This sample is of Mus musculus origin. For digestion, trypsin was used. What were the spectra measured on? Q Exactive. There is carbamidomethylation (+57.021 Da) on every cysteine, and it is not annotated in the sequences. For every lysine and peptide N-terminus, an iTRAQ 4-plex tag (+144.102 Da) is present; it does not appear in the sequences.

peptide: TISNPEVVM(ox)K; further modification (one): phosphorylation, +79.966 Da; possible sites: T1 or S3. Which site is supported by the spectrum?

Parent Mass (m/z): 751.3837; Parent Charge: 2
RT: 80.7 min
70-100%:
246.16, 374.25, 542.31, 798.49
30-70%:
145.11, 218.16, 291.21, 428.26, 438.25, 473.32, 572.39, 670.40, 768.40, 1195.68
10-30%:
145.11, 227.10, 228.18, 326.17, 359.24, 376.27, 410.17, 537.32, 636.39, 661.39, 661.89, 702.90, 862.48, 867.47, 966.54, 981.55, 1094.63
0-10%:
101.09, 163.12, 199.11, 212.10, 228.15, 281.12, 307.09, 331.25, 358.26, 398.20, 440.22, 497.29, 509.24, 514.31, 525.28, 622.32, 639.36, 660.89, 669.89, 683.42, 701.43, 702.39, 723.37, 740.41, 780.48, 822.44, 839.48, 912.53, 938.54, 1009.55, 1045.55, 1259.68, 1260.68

Site assignment: S3 (TIS(ph)NPEVVM(ox)K). Evidence: b1 at 246.16 and b2 at 359.24. Fits S3. Does not fit T1.

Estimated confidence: 99%
Marked peaks:
| m/z | ion |
|---|---|
| 145.11 | tag ion |
| 199.11 | internal PE-28 |
| 212.10 | internal NP |
| 218.16 | a1 |
| 227.10 | internal PE |
| 246.16 | b1 |
| 291.21 | y1 |
| 326.17 | internal PEV |
| 331.25 | a2 |
| 359.24 | b2 |
| 374.25 | y2-64 |
| 428.26 | b3-98 |
| 438.25 | y2 |
| 440.22 | internal NPEV |
| 473.32 | y3-64 |
| 537.32 | y3 |
| 542.31 | b4-98 |
| 572.39 | y4-64 |
| 636.39 | y4 |
| 639.36 | b5-98 |
| 701.43 | y5-64 |
| 702.39 | p-98^2+ |
| 702.90 | p-98^2+ iso1 |
| 768.40 | b6-98 |
| 798.49 | y6-64 |
| 862.48 | y6 |
| 867.47 | b7-98 |
| 912.53 | y7-64 |
| 966.54 | b8-98 |
| 1045.55 | y8-98 |